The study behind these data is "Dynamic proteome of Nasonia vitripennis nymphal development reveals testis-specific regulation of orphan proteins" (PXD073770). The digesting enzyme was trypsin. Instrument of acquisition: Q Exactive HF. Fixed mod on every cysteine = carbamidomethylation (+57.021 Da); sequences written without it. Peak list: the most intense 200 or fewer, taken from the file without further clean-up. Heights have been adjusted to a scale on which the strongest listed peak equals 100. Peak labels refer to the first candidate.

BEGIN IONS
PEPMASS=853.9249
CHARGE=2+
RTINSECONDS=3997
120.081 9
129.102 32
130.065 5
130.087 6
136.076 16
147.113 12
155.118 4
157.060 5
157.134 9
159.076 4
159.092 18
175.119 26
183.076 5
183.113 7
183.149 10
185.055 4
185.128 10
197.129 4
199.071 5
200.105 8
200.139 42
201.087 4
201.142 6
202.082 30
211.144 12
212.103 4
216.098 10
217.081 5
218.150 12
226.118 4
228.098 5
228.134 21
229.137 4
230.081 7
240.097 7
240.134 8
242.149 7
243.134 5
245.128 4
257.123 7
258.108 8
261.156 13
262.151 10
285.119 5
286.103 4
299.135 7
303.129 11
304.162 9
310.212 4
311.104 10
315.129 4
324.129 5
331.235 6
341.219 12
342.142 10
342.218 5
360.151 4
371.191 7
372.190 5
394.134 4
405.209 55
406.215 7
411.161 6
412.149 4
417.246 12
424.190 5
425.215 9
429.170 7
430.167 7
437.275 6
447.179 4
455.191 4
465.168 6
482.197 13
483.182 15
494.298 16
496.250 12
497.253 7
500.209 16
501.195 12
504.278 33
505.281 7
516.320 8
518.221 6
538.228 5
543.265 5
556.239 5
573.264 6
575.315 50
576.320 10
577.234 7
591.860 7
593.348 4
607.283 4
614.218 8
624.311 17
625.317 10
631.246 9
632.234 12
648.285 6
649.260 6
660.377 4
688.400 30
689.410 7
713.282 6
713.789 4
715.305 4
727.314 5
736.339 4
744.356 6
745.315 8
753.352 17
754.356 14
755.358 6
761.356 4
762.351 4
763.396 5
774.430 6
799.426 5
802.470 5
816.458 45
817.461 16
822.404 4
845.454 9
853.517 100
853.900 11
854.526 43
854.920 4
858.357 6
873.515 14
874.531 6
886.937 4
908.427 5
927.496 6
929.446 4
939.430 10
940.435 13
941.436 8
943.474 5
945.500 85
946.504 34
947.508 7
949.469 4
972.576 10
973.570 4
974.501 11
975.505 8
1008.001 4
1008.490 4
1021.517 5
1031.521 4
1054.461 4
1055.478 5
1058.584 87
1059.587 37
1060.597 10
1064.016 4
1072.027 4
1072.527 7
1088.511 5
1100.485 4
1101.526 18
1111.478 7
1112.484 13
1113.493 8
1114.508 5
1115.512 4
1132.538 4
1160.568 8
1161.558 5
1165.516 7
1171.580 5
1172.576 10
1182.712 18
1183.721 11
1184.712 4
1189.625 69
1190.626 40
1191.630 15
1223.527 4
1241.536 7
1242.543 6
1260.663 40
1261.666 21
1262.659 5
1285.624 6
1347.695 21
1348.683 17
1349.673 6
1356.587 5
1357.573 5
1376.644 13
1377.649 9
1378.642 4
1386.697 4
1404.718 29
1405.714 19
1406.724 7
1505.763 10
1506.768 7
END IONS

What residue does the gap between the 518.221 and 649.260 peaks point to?
That is a gap of 131.039, so it matches methionine (M) (residue mass 131.040).

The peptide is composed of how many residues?
16 residues.

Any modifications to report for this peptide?
The answer is no.

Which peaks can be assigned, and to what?
157.13 (internal LA-CO); 159.08 (internal TG); 175.12 (y1); 185.06 (b2-NH3); 185.13 (internal LA); 202.08 (b2); 216.10 (internal NT); 240.10 (internal EQ-H2O); 242.15 (internal QL); 243.13 (internal LE); 258.11 (internal EQ); 285.12 (b3-H2O); 286.10 (b3-NH3); 303.13 (b3); 304.16 (y2); 342.14 (b4-H2O); 360.15 (b4); 371.19 (internal LEQ); 405.21 (y3); 406.22 (y3 13C); 429.17 (b5-H2O); 447.18 (b5); 500.21 (b6-H2O); 501.20 (b6-NH3); 504.28 (y4); 505.28 (y4 13C); 518.22 (b6); 575.32 (y5); 576.32 (y5 13C); 631.25 (b7-H2O); 632.23 (b7-NH3); 649.26 (b7); 688.40 (y6); 689.41 (y6 13C); 745.32 (b8-NH3); 762.35 (b8); 799.43 (y7-NH3); 816.46 (y7); 817.46 (y7 13C); 927.50 (y8-H2O); 945.50 (y8); 946.50 (y8 13C); 947.51 (y8 13C2); 1058.58 (y9); 1059.59 (y9 13C); 1060.60 (y9 13C2); 1132.54 (b11); 1189.63 (y10); 1190.63 (y10 13C); 1191.63 (y10 13C2); 1260.66 (y11); 1261.67 (y11 13C); 1262.66 (y11 13C2); 1347.70 (y12); 1386.70 (y13-H2O); 1404.72 (y13); 1405.71 (y13 13C); 1406.72 (y13 13C2); 1505.76 (y14); 1506.77 (y14 13C)

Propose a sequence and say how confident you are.
SNTGSAMLEQLAVTER - firm
Likely interfering peptide: FRVSAVNAEGESEPLVAEQTIIAK (3+), giving 147.11 (y1); 218.15 (y2); 331.24 (y3); 774.43 (b7); 802.47 (y7); 972.58 (y9); 974.50 (b9); 1031.52 (b10); 1160.57 (b11); 1182.71 (y11); 1376.64 (b13)